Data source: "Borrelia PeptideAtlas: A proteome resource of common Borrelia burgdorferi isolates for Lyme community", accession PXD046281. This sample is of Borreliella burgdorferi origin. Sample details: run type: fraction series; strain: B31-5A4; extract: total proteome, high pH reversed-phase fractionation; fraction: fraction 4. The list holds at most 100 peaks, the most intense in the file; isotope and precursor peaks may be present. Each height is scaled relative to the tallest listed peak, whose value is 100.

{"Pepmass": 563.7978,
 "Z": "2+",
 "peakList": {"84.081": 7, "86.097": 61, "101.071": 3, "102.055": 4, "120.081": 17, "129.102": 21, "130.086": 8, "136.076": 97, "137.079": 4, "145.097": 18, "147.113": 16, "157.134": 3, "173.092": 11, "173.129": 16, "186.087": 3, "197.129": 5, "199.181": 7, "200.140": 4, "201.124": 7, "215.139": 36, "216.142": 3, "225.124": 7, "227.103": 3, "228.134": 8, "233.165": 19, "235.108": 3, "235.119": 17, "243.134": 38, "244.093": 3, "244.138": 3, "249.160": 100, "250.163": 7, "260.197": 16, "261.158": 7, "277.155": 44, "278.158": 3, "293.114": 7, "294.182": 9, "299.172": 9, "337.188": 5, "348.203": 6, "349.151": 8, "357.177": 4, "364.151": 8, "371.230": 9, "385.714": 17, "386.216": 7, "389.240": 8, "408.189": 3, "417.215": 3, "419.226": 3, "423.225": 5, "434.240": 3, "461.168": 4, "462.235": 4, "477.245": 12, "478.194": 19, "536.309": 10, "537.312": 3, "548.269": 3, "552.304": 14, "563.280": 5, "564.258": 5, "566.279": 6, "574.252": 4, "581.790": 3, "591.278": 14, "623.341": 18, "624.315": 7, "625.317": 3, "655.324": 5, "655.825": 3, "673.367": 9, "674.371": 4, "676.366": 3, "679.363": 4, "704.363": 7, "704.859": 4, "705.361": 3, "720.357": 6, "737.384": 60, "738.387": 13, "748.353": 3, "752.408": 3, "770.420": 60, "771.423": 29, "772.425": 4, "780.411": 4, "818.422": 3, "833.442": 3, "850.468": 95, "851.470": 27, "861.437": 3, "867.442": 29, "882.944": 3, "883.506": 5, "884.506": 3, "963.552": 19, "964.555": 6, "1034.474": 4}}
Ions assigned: 86.097 -> imm L/I | 277.155 -> y2-NH3 | 129.102 -> y1-H2O | 120.081 -> imm F | 147.113 -> y1 | 591.278 -> b5 | 536.309 -> y4 | 294.182 -> y2 | 130.086 -> y1-NH3 | 84.081 -> imm K-NH3 | 201.124 -> a2 | 704.363 -> b6 | 563.280 -> a5 | 423.225 -> y3 | 574.252 -> b5-NH3 | 102.055 -> imm E | 278.158 -> y2-NH3 13C | 676.366 -> a6 | 705.361 -> b6 13C | 537.312 -> y4 13C
Candidate peptides:
  LN(+0.98)TNFLEFK: about even, 55%
  LNTN(+0.98)FLEFK: less likely, 30%
Same sequence; the site is what is uncertain.
Observed mass: 1125.581 Da